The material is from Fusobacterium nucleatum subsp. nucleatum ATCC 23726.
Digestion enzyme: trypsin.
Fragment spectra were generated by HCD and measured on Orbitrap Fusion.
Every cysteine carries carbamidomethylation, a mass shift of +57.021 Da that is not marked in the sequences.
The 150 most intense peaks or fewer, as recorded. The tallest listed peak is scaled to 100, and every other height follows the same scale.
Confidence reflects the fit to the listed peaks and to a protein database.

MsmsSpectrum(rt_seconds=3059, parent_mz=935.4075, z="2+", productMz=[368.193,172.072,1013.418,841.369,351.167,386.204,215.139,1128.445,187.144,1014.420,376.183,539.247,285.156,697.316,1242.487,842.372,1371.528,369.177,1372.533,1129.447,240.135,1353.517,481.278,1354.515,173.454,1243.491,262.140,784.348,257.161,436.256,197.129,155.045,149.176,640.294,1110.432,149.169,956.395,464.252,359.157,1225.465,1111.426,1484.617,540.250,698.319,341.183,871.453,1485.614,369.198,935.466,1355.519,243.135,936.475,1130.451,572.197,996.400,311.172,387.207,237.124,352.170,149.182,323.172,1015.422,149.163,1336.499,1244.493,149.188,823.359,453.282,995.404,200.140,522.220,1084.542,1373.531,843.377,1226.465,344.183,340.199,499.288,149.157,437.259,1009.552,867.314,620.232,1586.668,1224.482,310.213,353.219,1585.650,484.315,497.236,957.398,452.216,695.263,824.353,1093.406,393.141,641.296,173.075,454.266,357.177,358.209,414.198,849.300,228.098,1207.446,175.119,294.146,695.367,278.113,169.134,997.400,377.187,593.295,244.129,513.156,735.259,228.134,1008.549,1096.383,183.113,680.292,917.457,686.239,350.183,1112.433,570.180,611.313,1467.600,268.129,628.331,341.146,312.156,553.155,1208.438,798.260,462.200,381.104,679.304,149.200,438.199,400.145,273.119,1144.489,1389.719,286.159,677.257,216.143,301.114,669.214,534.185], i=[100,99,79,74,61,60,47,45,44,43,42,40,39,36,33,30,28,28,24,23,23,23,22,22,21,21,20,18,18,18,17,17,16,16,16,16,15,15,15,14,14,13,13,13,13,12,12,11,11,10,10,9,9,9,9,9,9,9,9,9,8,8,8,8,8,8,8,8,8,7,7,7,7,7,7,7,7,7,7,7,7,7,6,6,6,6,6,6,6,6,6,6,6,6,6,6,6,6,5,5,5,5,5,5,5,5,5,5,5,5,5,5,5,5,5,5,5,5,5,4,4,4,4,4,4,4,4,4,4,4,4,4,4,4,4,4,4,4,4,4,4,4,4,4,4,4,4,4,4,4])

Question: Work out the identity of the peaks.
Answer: 155.045 b2-NH3, 172.072 b2, 173.075 b2 iso1, 187.144 int. IT-CO, 197.129 int. IT-H2O, 200.140 int. NI-CO, 215.139 int. IT, 216.143 int. IT iso1, 228.134 int. NI, 243.135 int. IE, 244.129 y2-H2O, 257.161 a3, 262.140 y2, 268.129 b3-NH3, 278.113 int. YN, 285.156 b3, 286.159 b3 iso1, 344.183 int. TIE, 357.177 int. IEN, 358.209 a4, 359.157 y3-NH3, 368.193 b4-H2O, 369.177 b4-NH3, 369.198 b4-H2O iso1, 376.183 y3, 377.187 y3 iso1, 386.204 b4, 387.207 b4 iso1, 393.141 int. YND, 481.278 b5-H2O, 499.288 b5, 522.220 y4-NH3, 539.247 y4, 540.250 y4 iso1, 628.331 b6, 640.294 y5, 641.296 y5 iso1, 677.257 y13-H2O++, 679.304 y6-H2O, 680.292 y6-NH3, 697.316 y6, 698.319 y6 iso1, 784.348 y7, 823.359 y8-H2O, 841.369 y8, 842.372 y8 iso1, 843.377 y8 iso2, 956.395 y9, 957.398 y9 iso1, 995.404 y10-H2O, 996.400 y10-NH3, 997.400 y10-NH3 iso1, 1013.418 y10, 1014.420 y10 iso1, 1015.422 y10 iso2, 1110.432 y11-H2O, 1128.445 y11, 1129.447 y11 iso1, 1130.451 y11 iso2, 1224.482 y12-H2O, 1225.465 y12-NH3, 1226.465 y12-NH3 iso1, 1242.487 y12, 1243.491 y12 iso1, 1244.493 y12 iso2, 1353.517 y13-H2O, 1354.515 y13-H2O iso1, 1355.519 y13-H2O iso2, 1371.528 y13, 1372.533 y13 iso1, 1373.531 y13 iso2, 1467.600 y14-NH3, 1484.617 y14, 1485.614 y14 iso1, 1585.650 y15

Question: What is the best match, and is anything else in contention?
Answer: GNITIENN[Deamidated]GDGSGTYNDK, probability 99%

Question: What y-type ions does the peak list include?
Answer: y2, y3, y4, y5, y6, y7, y8, y9, y10, y11, y12, y13, y14 and y15.

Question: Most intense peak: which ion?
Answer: At m/z 368.193: b4-H2O, corresponding to the first 4 residues (GNIT), charge 1+ after loss of water.

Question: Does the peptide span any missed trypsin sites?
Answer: Missed cleavages: none.